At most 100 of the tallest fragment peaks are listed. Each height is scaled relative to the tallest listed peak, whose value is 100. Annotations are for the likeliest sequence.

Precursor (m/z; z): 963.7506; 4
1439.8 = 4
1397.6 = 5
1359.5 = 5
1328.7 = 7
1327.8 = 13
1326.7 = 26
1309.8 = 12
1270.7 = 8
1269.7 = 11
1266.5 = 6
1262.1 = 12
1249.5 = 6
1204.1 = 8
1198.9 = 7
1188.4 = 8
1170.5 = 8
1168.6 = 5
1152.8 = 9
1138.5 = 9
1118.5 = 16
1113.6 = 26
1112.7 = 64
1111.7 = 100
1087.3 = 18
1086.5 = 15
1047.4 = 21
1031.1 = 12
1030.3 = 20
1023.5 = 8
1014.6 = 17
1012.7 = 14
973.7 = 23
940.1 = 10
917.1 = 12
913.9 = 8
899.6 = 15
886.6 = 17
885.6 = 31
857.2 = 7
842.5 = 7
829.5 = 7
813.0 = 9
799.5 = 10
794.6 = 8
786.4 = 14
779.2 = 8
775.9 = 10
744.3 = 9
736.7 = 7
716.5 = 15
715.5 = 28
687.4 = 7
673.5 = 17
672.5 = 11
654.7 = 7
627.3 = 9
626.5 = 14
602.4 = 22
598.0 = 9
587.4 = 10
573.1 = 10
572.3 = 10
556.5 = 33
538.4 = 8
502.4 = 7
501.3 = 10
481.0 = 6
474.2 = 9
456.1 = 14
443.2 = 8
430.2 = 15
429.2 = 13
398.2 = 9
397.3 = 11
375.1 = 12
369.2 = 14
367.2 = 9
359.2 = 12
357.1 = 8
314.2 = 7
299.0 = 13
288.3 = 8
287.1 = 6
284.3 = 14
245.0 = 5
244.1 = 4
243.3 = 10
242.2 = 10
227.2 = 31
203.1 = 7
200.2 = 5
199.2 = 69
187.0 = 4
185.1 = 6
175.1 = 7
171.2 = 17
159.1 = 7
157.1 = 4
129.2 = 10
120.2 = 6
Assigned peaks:
| m/z | ion |
|---|---|
| 175.1 | y1 |
| 288.3 | y2 |
| 359.2 | y3 |
| 430.2 | y4 |
| 501.3 | y5 |
| 602.4 | y6 |
| 715.5 | y7 |
| 885.6 | y9 |
| 1014.6 | y10 |
| 1111.7 | y11 |
| 556.5 | y11++ |
| 1269.7 | y13 |
| 1326.7 | y14 |
| 1439.8 | y15 |
| 227.2 | b2 |
| 314.2 | b3 |
| 429.2 | b4 |
| 899.6 | b10 |
| 1012.7 | b11 |
| 1030.3 | b21++ |
| 1086.5 | b22++ |
| 157.1 | y1-H2O |
| 199.2 | a2 |
| 716.5 | y7 M+1 |
| 886.6 | y9 M+1 |
| 1112.7 | y11 M+1 |
| 1270.7 | y13 M+1 |
| 1327.8 | y14 M+1 |
Proposed sequence: LISDGDVAGAISAC[Carbamidomethyl]RPDSGTDLLAGIGGTPEGIITAAAIR
Estimated probability: 98%
PTMs: carbamidomethylation on C14 | Calculated mass: 3850.9735 Da | Precursor error: -0.0 ppm | Explained intensity: 47% | Bonds covered: 20 of 39 | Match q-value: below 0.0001 | Protein: Fructose-1,6-bisphosphatase (glpX, I7FJN7) | Location: 211-250 | Species: Mycolicibacterium smegmatis | Precursor neutral mass: 3850.973 Da | Order not shown by the fragments: G5-A10, S12-D21, L23-G25, G28-T29, G32-I33

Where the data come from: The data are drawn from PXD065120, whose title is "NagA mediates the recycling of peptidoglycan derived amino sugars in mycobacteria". The sample under study is from Mycolicibacterium smegmatis. The sample: material: whole cells; medium: Middlebrook 7H9; time: mid-exponential phase (OD600 0.8); genotype: wild type. Proteins were proteolysed with trypsin. Analysis was carried out on Orbitrap Fusion. Fragments were measured at unit resolution, so match them within 0.5 m/z.